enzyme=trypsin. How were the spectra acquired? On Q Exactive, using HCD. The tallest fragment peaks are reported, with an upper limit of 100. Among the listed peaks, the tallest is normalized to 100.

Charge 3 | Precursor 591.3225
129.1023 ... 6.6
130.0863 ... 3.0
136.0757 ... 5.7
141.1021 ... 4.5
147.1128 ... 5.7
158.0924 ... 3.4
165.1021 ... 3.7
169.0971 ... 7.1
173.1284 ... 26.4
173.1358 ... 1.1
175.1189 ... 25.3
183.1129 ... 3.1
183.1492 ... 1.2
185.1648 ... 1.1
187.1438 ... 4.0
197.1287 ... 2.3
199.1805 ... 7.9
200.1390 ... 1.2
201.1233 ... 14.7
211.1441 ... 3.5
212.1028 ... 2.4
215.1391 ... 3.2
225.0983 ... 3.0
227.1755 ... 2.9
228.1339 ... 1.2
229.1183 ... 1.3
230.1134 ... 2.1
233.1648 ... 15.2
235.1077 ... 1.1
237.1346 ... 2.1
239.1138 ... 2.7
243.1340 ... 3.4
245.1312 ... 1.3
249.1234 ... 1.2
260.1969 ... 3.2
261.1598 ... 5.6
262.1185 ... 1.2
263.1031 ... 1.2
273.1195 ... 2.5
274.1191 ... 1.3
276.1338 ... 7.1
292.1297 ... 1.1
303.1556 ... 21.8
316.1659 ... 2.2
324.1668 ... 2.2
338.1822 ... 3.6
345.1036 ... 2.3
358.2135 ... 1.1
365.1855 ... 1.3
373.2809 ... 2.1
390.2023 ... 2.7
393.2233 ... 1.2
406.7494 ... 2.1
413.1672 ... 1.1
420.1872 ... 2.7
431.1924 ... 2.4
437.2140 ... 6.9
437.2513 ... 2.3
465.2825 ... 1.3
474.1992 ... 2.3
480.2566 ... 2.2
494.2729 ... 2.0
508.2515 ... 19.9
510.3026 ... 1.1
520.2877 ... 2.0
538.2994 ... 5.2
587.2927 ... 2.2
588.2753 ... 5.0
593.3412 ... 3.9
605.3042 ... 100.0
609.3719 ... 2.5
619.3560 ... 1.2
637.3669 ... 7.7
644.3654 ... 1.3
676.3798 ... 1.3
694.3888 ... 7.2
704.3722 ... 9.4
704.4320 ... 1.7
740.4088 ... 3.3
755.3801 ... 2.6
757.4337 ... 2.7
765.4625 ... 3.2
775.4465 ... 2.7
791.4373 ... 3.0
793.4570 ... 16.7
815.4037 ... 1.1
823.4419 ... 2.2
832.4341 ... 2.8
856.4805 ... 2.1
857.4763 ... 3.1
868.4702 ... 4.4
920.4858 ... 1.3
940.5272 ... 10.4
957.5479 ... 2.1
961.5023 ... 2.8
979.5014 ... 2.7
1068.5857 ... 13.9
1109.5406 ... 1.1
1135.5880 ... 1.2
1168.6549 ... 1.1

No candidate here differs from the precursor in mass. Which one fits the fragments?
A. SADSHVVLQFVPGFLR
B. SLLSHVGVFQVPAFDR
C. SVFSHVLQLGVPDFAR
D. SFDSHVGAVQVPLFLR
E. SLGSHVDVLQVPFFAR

Answer B: SLLSHVGVFQVPAFDR. Tally of matched b and y ions: 1 for A, 16 for B, 8 for C, 2 for D and 4 for E.

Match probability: 0.99
Peaks accounted for:
ion	m/z
internal-PA-28	141.10
y1-17	158.09
internal-PA	169.10
a2	173.13
y1	175.12
b2-18	183.11
internal-VP	197.13
internal-LL-28	199.18
internal-QV-28	200.14
b2	201.12
internal-SH	225.10
internal-LL	227.18
internal-QV	228.13
internal-FD-28	235.11
internal-HV	237.13
internal-FD	263.10
y2-17	273.12
internal-FQ	276.13
y5^2+	303.16
internal-PAF	316.17
internal-SHV	324.17
internal-LSH	338.18
internal-HVGV	393.22
y3-17	420.19
internal-PAFD	431.19
y3	437.21
internal-LSHV	437.25
y4	508.25
a5	510.30
b5-18	520.29
b5	538.30
y5-18	587.29
y5-17	588.28
y5	605.30
a6	609.37
b6-18	619.36
b6	637.37
b7-18	676.38
b7	694.39
y6	704.37
a8	765.46
b8-18	775.45
b8	793.46
y7-17	815.40
y7	832.43
b9	940.53
y8	979.50
b10	1068.59
y10	1135.59